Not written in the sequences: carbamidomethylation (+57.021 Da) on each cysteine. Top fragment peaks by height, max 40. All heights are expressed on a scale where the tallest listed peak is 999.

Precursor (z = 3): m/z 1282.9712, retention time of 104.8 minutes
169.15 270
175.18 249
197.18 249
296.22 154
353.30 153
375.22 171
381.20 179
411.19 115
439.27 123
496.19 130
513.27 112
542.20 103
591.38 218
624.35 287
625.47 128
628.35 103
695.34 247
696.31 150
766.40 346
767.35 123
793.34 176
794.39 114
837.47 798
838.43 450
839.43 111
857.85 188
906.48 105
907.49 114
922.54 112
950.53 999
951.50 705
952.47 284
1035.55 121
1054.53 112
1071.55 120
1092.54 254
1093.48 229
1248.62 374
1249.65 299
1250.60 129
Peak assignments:
y1 +R	175.18
y3 +AE	375.22
y5 +SE	591.38
y5++	296.22
y7 +SD	793.34
y8 +L	906.48
y9 +E	1035.55
y10 +G	1092.54
y12 +GV	1248.62
b4	439.27
b5 +G	496.19
b6 +Q	624.35
b7 +A	695.34
b8 +A	766.40
b9 +A	837.47
b10 +I	950.53
b2-H2O	197.18
a10	922.54
b6 M+1	625.47
b8 M+1	767.35
y7 M+1	794.39
b9 M+1	838.43
b10 M+1	951.50
y12 M+1	1249.65
Best candidate: [Acetyl]-TASHGQAAAIPTVTLNDDNTLPVVGIGVGELSDSEAER
Est. probability: 0.90
Modifications: acetylation on the N-terminus
Formula: C162H264N46O62
Calculated mass: 3845.8919 Da
Precursor error: -0.0 ppm
Bonds covered: 15 of 37
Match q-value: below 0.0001
Measured neutral mass: 3845.892 Da
Residues whose order the peaks leave open: T1-H4, P11-I26, G27-V28, S32-D33, S34-E35, A36-E37

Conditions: organism=Mycolicibacterium smegmatis. The sample: material: whole cells; medium: Middlebrook 7H9; time: mid-exponential phase (OD600 0.8); genotype: wild type. Peptides were generated by digestion with trypsin. Instrument for these spectra: Orbitrap Fusion. The fragment scans are low resolution (about ±0.5 m/z).